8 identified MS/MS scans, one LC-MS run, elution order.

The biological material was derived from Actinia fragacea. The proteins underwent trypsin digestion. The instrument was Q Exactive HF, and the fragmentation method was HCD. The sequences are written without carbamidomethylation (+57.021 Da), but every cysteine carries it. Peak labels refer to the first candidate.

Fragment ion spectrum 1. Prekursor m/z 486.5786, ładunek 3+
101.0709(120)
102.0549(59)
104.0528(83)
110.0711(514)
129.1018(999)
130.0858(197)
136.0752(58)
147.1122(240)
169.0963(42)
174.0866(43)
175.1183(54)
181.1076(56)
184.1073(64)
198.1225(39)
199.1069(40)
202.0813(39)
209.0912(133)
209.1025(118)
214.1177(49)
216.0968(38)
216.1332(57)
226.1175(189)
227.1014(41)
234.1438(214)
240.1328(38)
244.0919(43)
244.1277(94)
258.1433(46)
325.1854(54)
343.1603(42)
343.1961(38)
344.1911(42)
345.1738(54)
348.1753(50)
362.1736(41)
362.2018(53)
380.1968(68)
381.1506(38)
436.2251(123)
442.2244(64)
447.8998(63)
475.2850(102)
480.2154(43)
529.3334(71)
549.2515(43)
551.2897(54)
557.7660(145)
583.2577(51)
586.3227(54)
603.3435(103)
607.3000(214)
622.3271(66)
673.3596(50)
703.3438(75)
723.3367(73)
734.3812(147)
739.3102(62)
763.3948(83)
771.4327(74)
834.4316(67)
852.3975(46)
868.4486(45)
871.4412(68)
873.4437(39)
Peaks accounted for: 147.11 [y1 +K]; 234.14 [y2 +S]; 362.20 [y3 +Q]; 475.29 [y4 +L]; 603.34 [y5 +Q]; 734.38 [y6 +M]; 871.44 [y7 +H]; 436.23 [y7²⁺]; 557.77 [y9²⁺ +NE]; 607.30 [y10²⁺ +V]; 447.90 [y11³⁺ +K]; 244.13 [b2 +DK]; 343.20 [b3 +V]; 723.34 [b6 +NEH]; 362.17 [b6²⁺]; 129.10 [y1-H2O]; 130.09 [y1-NH3]; 344.19 [y3-H2O]; 345.17 [y3-NH3]; 586.32 [y5-NH3]; 549.25 [y9-NH3²⁺]; 226.12 [b2-H2O]; 227.10 [b2-NH3]; 325.19 [b3-H2O]; 216.13 [a2]; 214.12 [int(VN)]; 216.10 [int(QS)]; 244.09 [int(NE)]; 343.16 [int(VNE)]; 381.15 [int(NEH)]; 480.22 [int(VNEH)]; 101.07 [Q immonium]; 102.05 [E immonium]; 104.05 [M immonium]; 110.07 [H immonium]
Proposed peptide: DKVNEHMQLQSK at M+1 (very high)
Elemental formula: C60H101N19O21S | Backbone bonds with an ion: 10 of 11 | Observed mass: 1456.714 Da (M+1 peak)

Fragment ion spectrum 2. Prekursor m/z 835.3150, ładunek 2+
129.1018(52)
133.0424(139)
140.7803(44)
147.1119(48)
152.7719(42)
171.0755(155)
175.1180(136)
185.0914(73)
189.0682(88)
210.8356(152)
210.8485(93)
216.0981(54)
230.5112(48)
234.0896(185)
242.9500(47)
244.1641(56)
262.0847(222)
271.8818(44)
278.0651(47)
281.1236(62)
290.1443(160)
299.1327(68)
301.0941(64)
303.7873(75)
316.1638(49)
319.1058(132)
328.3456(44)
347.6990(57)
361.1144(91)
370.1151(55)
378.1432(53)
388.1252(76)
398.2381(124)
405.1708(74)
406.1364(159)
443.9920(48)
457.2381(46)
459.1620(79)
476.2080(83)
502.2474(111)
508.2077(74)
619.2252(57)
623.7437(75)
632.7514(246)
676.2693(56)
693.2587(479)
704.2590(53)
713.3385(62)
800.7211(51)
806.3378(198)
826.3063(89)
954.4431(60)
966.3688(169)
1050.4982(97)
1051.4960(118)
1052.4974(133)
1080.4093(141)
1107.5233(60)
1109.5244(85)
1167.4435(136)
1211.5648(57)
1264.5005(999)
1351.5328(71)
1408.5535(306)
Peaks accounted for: 175.12 [y1 +R]; 290.14 [y2 +D]; 405.17 [y3 +D]; 476.21 [y4 +A]; 693.26 [y6 +GC]; 806.34 [y7 +I]; 966.37 [y8 +C]; 1080.41 [y9 +N]; 1167.44 [y10 +S]; 1264.50 [y11 +P]; 632.75 [y11²⁺]; 1351.53 [y12 +S]; 676.27 [y12²⁺]; 1408.55 [y13 +G]; 262.08 [b2 +CT]; 319.11 [b3 +G]; 406.14 [b4 +S]; 704.26 [b7 +PSN]; 623.74 [y11-H2O²⁺]; 301.09 [b3-H2O]; 388.13 [b4-H2O]; 133.04 [a1]; 234.09 [a2]; 378.14 [a4]; 826.31 [parent-H2O²⁺]; 185.09 [int(SP)]; 281.12 [int(PSN-H2O)]; 299.13 [int(PSN)]; 459.16 [int(PSNC)]
Proposed peptide: CTGSPSNCIGCADDR (very high)
Elemental formula: C61H100N22O27S3 | Backbone bonds with an ion: 12 of 14 | Observed mass: 1668.615 Da | Peptide ends: one end was not made by the enzyme

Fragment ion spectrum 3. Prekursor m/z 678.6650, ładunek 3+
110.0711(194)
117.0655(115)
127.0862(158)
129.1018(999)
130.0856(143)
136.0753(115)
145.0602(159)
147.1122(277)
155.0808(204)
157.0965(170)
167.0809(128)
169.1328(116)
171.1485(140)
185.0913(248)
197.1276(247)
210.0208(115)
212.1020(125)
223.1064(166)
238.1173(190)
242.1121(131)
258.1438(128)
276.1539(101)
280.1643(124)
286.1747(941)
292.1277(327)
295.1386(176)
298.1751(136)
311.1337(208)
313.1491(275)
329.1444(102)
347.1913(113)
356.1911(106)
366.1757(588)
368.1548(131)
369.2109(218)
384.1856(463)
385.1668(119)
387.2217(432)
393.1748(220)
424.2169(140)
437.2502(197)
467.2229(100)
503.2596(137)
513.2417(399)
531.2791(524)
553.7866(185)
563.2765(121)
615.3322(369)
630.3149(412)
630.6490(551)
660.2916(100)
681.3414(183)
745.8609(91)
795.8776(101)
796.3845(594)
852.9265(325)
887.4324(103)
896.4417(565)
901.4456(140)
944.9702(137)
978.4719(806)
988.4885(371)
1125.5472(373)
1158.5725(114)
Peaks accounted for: 147.11 [y1 +K]; 276.15 [y2 +E]; 347.19 [y3 +A]; 531.28 [y5 +PS]; 988.49 [y9]; 1125.55 [y10 +H]; 563.28 [y10²⁺]; 681.34 [y12²⁺ +HV]; 745.86 [y13²⁺ +E]; 796.38 [y14²⁺ +T]; 852.93 [y15²⁺ +I]; 896.44 [y16²⁺ +S]; 944.97 [y17²⁺ +P]; 630.31 [y17³⁺]; 145.06 [b2 +SG]; 242.11 [b3 +P]; 329.14 [b4 +S]; 129.10 [y1-H2O]; 130.09 [y1-NH3]; 258.14 [y2-H2O]; 887.43 [y16-H2O²⁺]; 311.13 [b4-H2O]; 424.22 [b5-H2O]; 117.07 [a2]; 280.16 [int(PSI-H2O)]; 295.14 [int(QPS-H2O)]; 298.18 [int(PSI)]; 313.15 [int(QPS)]; 366.18 [int(EHV)]; 368.15 [int(TEH)]; 384.19 [int(QPSA)]; 385.17 [int(PSAE)]; 467.22 [int(TEHV)]; 110.07 [H immonium]; 630.65 [y17³⁺ 13C]
Proposed peptide: SGPSITEHVHSELQPSAEK at M+1 (very high)
Elemental formula: C86H137N25O32 | Backbone bonds with an ion: 12 of 18 | Observed mass: 2032.973 Da (M+1 peak)

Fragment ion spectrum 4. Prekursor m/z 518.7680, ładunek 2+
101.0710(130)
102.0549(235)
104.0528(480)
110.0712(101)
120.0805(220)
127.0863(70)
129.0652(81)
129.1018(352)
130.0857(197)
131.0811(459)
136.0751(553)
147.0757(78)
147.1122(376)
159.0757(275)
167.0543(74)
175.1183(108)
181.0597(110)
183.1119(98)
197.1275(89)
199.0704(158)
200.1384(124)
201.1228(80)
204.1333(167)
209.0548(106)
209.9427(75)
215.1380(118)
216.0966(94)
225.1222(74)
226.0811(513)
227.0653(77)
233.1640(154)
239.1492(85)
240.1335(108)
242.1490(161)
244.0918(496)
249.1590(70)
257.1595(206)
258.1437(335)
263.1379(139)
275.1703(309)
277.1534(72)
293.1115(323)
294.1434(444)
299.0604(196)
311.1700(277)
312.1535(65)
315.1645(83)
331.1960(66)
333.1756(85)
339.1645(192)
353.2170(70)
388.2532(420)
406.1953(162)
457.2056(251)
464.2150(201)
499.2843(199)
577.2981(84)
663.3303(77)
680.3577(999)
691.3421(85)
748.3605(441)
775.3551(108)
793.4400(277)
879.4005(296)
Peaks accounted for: 147.11 [y1 +K]; 275.17 [y2 +Q]; 388.25 [y3 +L]; 680.36 [y5 +YE]; 793.44 [y6 +I]; 244.09 [b2 +EN]; 129.10 [y1-H2O]; 130.09 [y1-NH3]; 257.16 [y2-H2O]; 258.14 [y2-NH3]; 499.28 [y4-H2O]; 663.33 [y5-NH3]; 226.08 [b2-H2O]; 227.07 [b2-NH3]; 339.16 [b3-H2O]; 102.05 [a1]; 216.10 [a2]; 242.15 [int(LQ)]; 249.16 [int(IY-CO)]; 277.15 [int(IY)]; 293.11 [int(YE)]; 406.20 [int(IYE)]; 101.07 [Q immonium]; 136.08 [Y immonium]
Proposed peptide: ENIYELQK (very high)
Elemental formula: C46H73N11O16 | Backbone bonds with an ion: 5 of 7 | Observed mass: 1035.521 Da | Peptide ends: one end was not made by the enzyme

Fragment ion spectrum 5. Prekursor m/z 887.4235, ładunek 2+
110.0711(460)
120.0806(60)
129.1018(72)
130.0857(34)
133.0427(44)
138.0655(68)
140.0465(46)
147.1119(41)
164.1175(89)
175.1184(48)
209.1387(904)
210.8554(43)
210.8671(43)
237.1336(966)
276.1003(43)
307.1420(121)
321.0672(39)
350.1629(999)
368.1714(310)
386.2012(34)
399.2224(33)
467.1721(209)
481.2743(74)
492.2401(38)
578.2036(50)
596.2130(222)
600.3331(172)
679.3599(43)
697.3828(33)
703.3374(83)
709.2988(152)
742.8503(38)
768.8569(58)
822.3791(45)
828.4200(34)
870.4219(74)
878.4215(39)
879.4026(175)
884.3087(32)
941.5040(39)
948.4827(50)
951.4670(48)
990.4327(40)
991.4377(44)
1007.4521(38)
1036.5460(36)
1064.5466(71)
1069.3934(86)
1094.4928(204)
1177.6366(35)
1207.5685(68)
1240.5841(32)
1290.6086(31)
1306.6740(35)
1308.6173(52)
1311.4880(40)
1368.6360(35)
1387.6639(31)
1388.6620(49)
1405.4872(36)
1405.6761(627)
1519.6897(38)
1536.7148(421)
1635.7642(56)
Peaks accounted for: 147.11 [y1 +K]; 307.14 [y2 +C]; 467.17 [y3 +C]; 596.21 [y4 +E]; 709.30 [y5 +I]; 822.38 [y6 +L]; 879.40 [y7 +G]; 1007.45 [y8 +Q]; 1094.49 [y9 +S]; 1207.57 [y10 +L]; 1308.62 [y11 +T]; 1405.68 [y12 +P]; 703.34 [y12²⁺]; 1536.71 [y13 +M]; 768.86 [y13²⁺]; 1635.76 [y14 +V]; 237.13 [b2 +HV]; 368.17 [b3 +M]; 679.36 [b6 +PTL]; 951.47 [b9 +SQG]; 1064.55 [b10 +L]; 1177.64 [b11 +I]; 1306.67 [b12 +E]; 129.10 [y1-H2O]; 130.09 [y1-NH3]; 578.20 [y4-H2O]; 990.43 [y8-NH3]; 1290.61 [y11-H2O]; 1387.66 [y12-H2O]; 1388.66 [y12-NH3]; 1519.69 [y13-NH3]; 350.16 [b3-H2O]; 209.14 [a2]; 878.42 [parent-NH3²⁺]; 321.07 [int(CC)]; 386.20 [int(LSQG)]; 399.22 [int(PTLS)]; 110.07 [H immonium]; 133.04 [C(cam) immonium]; 991.44 [y8-NH3 13C]
Proposed peptide: HVMPTLSQGLIECCK at M+1 (very high)
Elemental formula: C74H125N21O23S3 | Backbone bonds with an ion: 14 of 14 | Observed mass: 1772.832 Da (M+1 peak)

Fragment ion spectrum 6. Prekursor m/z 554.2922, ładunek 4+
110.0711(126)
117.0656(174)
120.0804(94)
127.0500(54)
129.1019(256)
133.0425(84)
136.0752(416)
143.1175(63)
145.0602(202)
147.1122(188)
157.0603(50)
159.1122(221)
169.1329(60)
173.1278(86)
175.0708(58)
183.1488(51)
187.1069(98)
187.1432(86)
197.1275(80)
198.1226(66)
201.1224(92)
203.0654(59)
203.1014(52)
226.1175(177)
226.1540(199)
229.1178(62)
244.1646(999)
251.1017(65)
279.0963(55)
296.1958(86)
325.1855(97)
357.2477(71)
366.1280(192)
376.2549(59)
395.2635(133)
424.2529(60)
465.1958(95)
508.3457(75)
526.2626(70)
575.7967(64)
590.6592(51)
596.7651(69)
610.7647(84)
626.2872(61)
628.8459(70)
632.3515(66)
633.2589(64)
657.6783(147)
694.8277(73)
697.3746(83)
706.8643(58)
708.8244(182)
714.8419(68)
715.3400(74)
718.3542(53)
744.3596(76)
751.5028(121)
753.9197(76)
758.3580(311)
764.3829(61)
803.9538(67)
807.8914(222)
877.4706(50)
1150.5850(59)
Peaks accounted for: 147.11 [y1 +K]; 244.16 [y2 +P]; 357.25 [y3 +I]; 751.50 [y7]; 376.25 [y7²⁺]; 628.85 [y11²⁺]; 697.37 [y12²⁺ +H]; 753.92 [y13²⁺ +I]; 145.06 [b2 +GS]; 129.10 [y1-H2O]; 226.15 [y2-H2O]; 127.05 [b2-H2O]; 226.12 [b3-H2O]; 117.07 [a2]; 296.20 [int(PVV)]; 366.13 [int(SDY)]; 395.26 [int(PVVV)]; 465.20 [int(VSDY)]; 508.35 [int(PVVVI)]; 110.07 [H immonium]; 133.04 [C(cam) immonium]; 136.08 [Y immonium]
Proposed peptide: GSVSDYVIHHAHCPVVVIPK (high)
Elemental formula: C100H156N28O27S | Backbone bonds with an ion: 8 of 19 | Observed mass: 2213.140 Da | Peptide ends: one end was not made by the enzyme

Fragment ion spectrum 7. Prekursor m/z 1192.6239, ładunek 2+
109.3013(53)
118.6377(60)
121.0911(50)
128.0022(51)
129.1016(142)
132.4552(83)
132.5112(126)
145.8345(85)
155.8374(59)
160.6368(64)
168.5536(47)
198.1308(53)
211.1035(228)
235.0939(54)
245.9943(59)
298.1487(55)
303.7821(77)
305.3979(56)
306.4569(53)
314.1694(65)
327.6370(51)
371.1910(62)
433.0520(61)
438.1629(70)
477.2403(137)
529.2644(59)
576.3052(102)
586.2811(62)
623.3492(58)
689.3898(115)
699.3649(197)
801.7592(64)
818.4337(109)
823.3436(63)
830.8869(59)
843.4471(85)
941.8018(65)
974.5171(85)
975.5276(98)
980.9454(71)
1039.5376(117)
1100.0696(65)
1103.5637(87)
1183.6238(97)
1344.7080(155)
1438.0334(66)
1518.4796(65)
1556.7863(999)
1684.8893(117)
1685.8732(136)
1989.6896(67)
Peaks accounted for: 477.24 [y5]; 576.31 [y6 +V]; 689.39 [y7 +I]; 818.43 [y8 +E]; 974.52 [y10 +GV]; 1103.56 [y11 +E]; 1344.71 [y13 +QL]; 1556.79 [y15 +PD]; 1684.89 [y16 +K]; 1100.07 [y21²⁺]; 314.17 [b3 +ALE]; 529.26 [b5 +QS]; 586.28 [b6 +G]; 699.36 [b7 +L]; 1039.54 [b10 +KPD]; 371.19 [int(LEQ)]; 975.53 [y10 13C]
Proposed peptide: ALEQSGLKPDQLEGVEIVGGSTR at M+1 (very high)
Elemental formula: C101H171N29O37 | Backbone bonds with an ion: 13 of 22 | Observed mass: 2383.233 Da (M+1 peak)

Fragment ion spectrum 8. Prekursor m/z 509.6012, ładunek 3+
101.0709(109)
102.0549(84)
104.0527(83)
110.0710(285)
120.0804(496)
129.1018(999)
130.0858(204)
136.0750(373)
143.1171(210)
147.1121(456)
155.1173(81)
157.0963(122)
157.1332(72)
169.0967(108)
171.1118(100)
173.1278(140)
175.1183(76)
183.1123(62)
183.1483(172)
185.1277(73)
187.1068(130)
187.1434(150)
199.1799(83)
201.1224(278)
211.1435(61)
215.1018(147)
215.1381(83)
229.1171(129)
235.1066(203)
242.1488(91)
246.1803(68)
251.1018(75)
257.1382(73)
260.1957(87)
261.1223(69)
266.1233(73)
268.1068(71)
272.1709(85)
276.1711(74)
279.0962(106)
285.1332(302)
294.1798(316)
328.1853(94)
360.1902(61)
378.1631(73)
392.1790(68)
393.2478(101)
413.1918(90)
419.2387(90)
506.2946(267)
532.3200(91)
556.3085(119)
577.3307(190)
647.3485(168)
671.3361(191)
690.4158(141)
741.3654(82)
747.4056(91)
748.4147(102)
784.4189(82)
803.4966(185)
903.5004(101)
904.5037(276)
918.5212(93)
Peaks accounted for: 147.11 [y1 +K]; 294.18 [y2 +F]; 393.25 [y3 +V]; 556.31 [y4 +Y]; 671.34 [y5 +D]; 784.42 [y6 +L]; 157.10 [b2 +GV]; 741.37 [b7]; 130.09 [y1-NH3]; 129.10 [a2]; 276.17 [a3]; 378.16 [int(DYV)]; 392.18 [int(LDY)]; 413.19 [int(FHQ)]; 101.07 [Q immonium]; 110.07 [H immonium]; 120.08 [F immonium]; 136.08 [Y immonium]
Proposed peptide: GVFHQTALDYVFK at M+2 (very high)
Elemental formula: C73H105N17O19 | Backbone bonds with an ion: 7 of 12 | Observed mass: 1525.782 Da (M+2 peak)